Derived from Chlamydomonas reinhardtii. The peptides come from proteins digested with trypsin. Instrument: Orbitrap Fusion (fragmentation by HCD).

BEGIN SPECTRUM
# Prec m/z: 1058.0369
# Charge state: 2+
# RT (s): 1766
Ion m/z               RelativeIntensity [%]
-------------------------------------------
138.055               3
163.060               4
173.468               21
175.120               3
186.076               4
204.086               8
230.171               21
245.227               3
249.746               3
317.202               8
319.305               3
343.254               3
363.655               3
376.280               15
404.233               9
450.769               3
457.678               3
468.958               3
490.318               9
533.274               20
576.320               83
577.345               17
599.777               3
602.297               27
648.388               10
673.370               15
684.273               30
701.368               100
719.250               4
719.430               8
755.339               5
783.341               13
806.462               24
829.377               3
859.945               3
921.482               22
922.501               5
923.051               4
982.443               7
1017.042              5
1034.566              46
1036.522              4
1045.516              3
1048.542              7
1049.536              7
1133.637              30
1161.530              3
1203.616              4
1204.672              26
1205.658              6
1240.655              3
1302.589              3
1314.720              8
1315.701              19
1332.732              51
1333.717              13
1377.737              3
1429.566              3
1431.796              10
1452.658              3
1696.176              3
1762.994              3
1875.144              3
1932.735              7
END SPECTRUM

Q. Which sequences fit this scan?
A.
1. (+229.16)-SSEC(+47.98)VQAVLDSAASNK(+229.16) [fairly confident, 90%]

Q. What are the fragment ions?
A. 230.171 cleaved tag, 317.202 b1, 376.280 y1, 404.233 b2, 490.318 y2, 533.274 b3, 577.345 y3, 648.388 y4, 684.273 b4, 719.430 y5, 755.339 a5, 783.341 b5, 806.462 y6, 921.482 y7, 982.443 b7, 1034.566 y8, 1049.536 parent-NH3++, 1133.637 y9, 1204.672 y10, 1314.720 y11-H2O, 1315.701 y11-NH3, 1332.732 y11, 1431.796 y12

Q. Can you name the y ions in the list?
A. y1, y2, y3, y4, y5, y6, y7, y8, y9, y10, y11 and y12.

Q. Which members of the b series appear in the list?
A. b1, b2, b3, b4, b5 and b7.

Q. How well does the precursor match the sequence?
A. +1.2 ppm, based on a calculated m/z of 1058.0356.

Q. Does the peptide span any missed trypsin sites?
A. Count: 0.